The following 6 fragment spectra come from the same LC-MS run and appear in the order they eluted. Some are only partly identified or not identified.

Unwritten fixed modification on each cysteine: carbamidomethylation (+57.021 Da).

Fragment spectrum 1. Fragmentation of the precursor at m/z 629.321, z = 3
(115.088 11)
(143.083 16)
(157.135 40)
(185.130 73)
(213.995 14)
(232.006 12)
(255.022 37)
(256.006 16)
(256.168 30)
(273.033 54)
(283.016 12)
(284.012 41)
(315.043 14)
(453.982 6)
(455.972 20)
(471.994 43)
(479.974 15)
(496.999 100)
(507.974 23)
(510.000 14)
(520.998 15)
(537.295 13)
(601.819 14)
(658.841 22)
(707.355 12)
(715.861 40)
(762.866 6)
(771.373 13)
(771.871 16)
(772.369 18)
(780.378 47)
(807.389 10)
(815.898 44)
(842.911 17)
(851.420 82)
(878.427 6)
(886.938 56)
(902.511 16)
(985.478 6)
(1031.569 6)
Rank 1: IAAAENNGN[Deamidated]ESGVRELLK (confidence 65%); or IAAAENN[Deamidated]GNESGVRELLK (confidence 25%)
Matched peaks (best match):
(115.088 11) [none]
(143.083 16) [none]
(157.135 40) [a2]
(185.130 73) [b2]
(213.995 14) [none]
(232.006 12) [none]
(255.022 37) [none]
(256.006 16) [none]
(256.168 30) [b3]
(273.033 54) [none]
(283.016 12) [none]
(284.012 41) [none]
(315.043 14) [none]
(453.982 6) [none]
(455.972 20) [none]
(471.994 43) [none]
(479.974 15) [none]
(496.999 100) [none]
(507.974 23) [none]
(510.000 14) [none]
(520.998 15) [none]
(537.295 13) [none]
(601.819 14) [y11(2+)]
(658.841 22) [y12(2+)]
(707.355 12) [y13-NH3(2+)]
(715.861 40) [y13(2+)]
(762.866 6) [none]
(771.373 13) [y14-H2O(2+)]
(771.871 16) [y14-NH3(2+)]
(772.369 18) [y14-NH3(2+) 13C]
(780.378 47) [y14(2+)]
(807.389 10) [y15-NH3(2+)]
(815.898 44) [y15(2+)]
(842.911 17) [y16-NH3(2+)]
(851.420 82) [y16(2+)]
(878.427 6) [y17-NH3(2+)]
(886.938 56) [y17(2+)]
(902.511 16) [none]
(985.478 6) [none]
(1031.569 6) [none]

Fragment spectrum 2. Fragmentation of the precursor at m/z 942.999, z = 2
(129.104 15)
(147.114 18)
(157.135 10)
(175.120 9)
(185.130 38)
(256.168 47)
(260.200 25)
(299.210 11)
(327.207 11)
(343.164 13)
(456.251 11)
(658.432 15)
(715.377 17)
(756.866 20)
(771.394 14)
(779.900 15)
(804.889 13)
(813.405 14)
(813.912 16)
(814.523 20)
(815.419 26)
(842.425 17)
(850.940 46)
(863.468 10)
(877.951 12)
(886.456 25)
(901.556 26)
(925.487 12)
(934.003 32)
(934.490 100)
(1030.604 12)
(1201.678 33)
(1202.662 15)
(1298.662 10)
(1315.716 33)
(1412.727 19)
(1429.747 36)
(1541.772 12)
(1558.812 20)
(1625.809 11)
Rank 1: IAAAENNGNESGVRELLK (confidence 99%)
Matched peaks:
(129.104 15) [y1-H2O]
(147.114 18) [y1]
(157.135 10) [a2]
(175.120 9) [none]
(185.130 38) [b2]
(256.168 47) [b3]
(260.200 25) [y2]
(299.210 11) [a4]
(327.207 11) [b4]
(343.164 13) [int. AAAE]
(456.251 11) [b5]
(658.432 15) [y5]
(715.377 17) [y13(2+)]
(756.866 20) [b15(2+)]
(771.394 14) [y14-NH3(2+)]
(779.900 15) [y14(2+)]
(804.889 13) [b16-NH3(2+)]
(813.405 14) [b16(2+)]
(813.912 16) [b16(2+) 13C]
(814.523 20) [y7]
(815.419 26) [y15(2+)]
(842.425 17) [y16-NH3(2+)]
(850.940 46) [y16(2+)]
(863.468 10) [none]
(877.951 12) [y17-NH3(2+)]
(886.456 25) [y17(2+)]
(901.556 26) [y8]
(925.487 12) [none]
(934.003 32) [prec-H2O(2+)]
(934.490 100) [prec-NH3(2+)]
(1030.604 12) [y9]
(1201.678 33) [y11]
(1202.662 15) [none]
(1298.662 10) [y12-NH3]
(1315.716 33) [y12]
(1412.727 19) [y13-NH3]
(1429.747 36) [y13]
(1541.772 12) [y14-NH3]
(1558.812 20) [y14]
(1625.809 11) [b16]

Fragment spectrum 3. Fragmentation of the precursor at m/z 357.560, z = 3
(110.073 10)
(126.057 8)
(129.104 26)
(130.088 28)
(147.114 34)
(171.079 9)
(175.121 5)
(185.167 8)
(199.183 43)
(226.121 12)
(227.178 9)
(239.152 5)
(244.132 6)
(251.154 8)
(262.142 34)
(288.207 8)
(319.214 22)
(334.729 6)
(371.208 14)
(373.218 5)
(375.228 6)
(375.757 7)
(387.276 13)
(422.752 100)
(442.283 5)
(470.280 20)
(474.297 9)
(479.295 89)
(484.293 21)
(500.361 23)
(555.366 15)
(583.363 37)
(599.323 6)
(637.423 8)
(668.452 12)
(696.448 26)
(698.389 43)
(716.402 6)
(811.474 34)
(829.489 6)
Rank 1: LLVRDVLDK (confidence 99%)
Matched peaks:
(110.073 10) [none]
(126.057 8) [none]
(129.104 26) [y1-H2O]
(130.088 28) [y1-NH3]
(147.114 34) [y1]
(171.079 9) [none]
(175.121 5) [none]
(185.167 8) [none]
(199.183 43) [a2]
(226.121 12) [none]
(227.178 9) [b2]
(239.152 5) [none]
(244.132 6) [y2-H2O]
(251.154 8) [none]
(262.142 34) [y2]
(288.207 8) [none]
(319.214 22) [none]
(334.729 6) [none]
(371.208 14) [int. VRD]
(373.218 5) [y6(2+)]
(375.228 6) [y3]
(375.757 7) [none]
(387.276 13) [none]
(422.752 100) [y7(2+)]
(442.283 5) [none]
(470.280 20) [int. VRDV]
(474.297 9) [y4]
(479.295 89) [y8(2+)]
(484.293 21) [int. LVRD]
(500.361 23) [none]
(555.366 15) [none]
(583.363 37) [none]
(599.323 6) [none]
(637.423 8) [none]
(668.452 12) [a6]
(696.448 26) [b6]
(698.389 43) [none]
(716.402 6) [none]
(811.474 34) [none]
(829.489 6) [none]

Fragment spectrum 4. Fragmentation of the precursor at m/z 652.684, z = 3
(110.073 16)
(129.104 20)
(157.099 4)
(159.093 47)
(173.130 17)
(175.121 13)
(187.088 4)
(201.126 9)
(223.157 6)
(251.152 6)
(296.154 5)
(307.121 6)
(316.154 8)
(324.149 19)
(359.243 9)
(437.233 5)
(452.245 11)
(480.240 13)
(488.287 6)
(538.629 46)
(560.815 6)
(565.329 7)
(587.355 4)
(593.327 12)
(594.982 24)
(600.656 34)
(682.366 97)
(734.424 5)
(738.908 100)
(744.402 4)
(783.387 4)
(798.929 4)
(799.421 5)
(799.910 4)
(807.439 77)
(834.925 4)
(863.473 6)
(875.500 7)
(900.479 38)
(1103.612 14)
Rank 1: GVWHLGWTREFVEALR (confidence 99%)
Matched peaks:
(110.073 16) [immonium H]
(129.104 20) [a2]
(157.099 4) [b2]
(159.093 47) [immonium W]
(173.130 17) [none]
(175.121 13) [y1]
(187.088 4) [none]
(201.126 9) [none]
(223.157 6) [int. HL-CO]
(251.152 6) [int. HL]
(296.154 5) [int. WH-CO]
(307.121 6) [none]
(316.154 8) [none]
(324.149 19) [int. WH]
(359.243 9) [y3]
(437.233 5) [int. WHL]
(452.245 11) [a4]
(480.240 13) [b4]
(488.287 6) [y4]
(538.629 46) [y13(3+)]
(560.815 6) [y9(2+)]
(565.329 7) [a5]
(587.355 4) [y5]
(593.327 12) [b5]
(594.982 24) [none]
(600.656 34) [y14(3+)]
(682.366 97) [y11(2+)]
(734.424 5) [y6]
(738.908 100) [y12(2+)]
(744.402 4) [none]
(783.387 4) [none]
(798.929 4) [y13-NH3(2+)]
(799.421 5) [none]
(799.910 4) [none]
(807.439 77) [y13(2+)]
(834.925 4) [b14(2+)]
(863.473 6) [y7]
(875.500 7) [none]
(900.479 38) [y14(2+)]
(1103.612 14) [none]

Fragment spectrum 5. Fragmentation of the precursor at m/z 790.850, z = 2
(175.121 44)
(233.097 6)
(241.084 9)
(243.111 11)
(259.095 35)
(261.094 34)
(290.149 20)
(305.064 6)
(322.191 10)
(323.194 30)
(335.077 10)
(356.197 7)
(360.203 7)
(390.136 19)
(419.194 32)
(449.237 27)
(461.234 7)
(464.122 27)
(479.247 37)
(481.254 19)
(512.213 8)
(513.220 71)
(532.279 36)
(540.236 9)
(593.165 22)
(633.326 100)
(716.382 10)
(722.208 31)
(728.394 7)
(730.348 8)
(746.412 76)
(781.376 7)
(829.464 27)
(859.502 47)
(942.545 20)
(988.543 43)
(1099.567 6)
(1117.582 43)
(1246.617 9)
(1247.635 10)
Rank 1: [Carbamyl]-CMEEELLTIEDR (confidence 90%)
Matched peaks:
(175.121 44) [y1]
(233.097 6) [int. ME-CO]
(241.084 9) [int. EE-H2O]
(243.111 11) [none]
(259.095 35) [int. EE]
(261.094 34) [int. ME]
(290.149 20) [y2]
(305.064 6) [none]
(322.191 10) [none]
(323.194 30) [none]
(335.077 10) [none]
(356.197 7) [none]
(360.203 7) [none]
(390.136 19) [int. MEE]
(419.194 32) [y3]
(449.237 27) [none]
(461.234 7) [none]
(464.122 27) [none]
(479.247 37) [none]
(481.254 19) [none]
(512.213 8) [none]
(513.220 71) [none]
(532.279 36) [y4]
(540.236 9) [none]
(593.165 22) [b4]
(633.326 100) [y5]
(716.382 10) [none]
(722.208 31) [b5]
(728.394 7) [y6-H2O]
(730.348 8) [none]
(746.412 76) [y6]
(781.376 7) [none]
(829.464 27) [none]
(859.502 47) [y7]
(942.545 20) [none]
(988.543 43) [y8]
(1099.567 6) [y9-H2O]
(1117.582 43) [y9]
(1246.617 9) [y10]
(1247.635 10) [none]

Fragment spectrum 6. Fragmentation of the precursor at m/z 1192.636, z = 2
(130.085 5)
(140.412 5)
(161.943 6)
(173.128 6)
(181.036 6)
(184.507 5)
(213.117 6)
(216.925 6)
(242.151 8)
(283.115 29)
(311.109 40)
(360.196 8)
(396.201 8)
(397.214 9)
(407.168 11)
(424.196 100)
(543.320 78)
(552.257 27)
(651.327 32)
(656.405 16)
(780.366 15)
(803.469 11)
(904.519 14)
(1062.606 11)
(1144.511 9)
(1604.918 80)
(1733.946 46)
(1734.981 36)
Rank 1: M[Oxidation]YIQVEPVLDYLTFLPAEVK (confidence 90%)
Matched peaks:
(130.085 5) [y1-NH3]
(140.412 5) [none]
(161.943 6) [none]
(173.128 6) [none]
(181.036 6) [none]
(184.507 5) [none]
(213.117 6) [none]
(216.925 6) [none]
(242.151 8) [int. IQ]
(283.115 29) [a2]
(311.109 40) [b2]
(360.196 8) [b3-CH4SO]
(396.201 8) [a3]
(397.214 9) [int. PAEV]
(407.168 11) [none]
(424.196 100) [b3]
(543.320 78) [y5]
(552.257 27) [b4]
(651.327 32) [b5]
(656.405 16) [y6]
(780.366 15) [b6]
(803.469 11) [y7]
(904.519 14) [y8]
(1062.606 11) [none]
(1144.511 9) [none]
(1604.918 80) [y14]
(1733.946 46) [y15]
(1734.981 36) [none]

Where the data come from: The specimen is from Homo sapiens. enzyme=trypsin. Note that fragmentation was by HCD.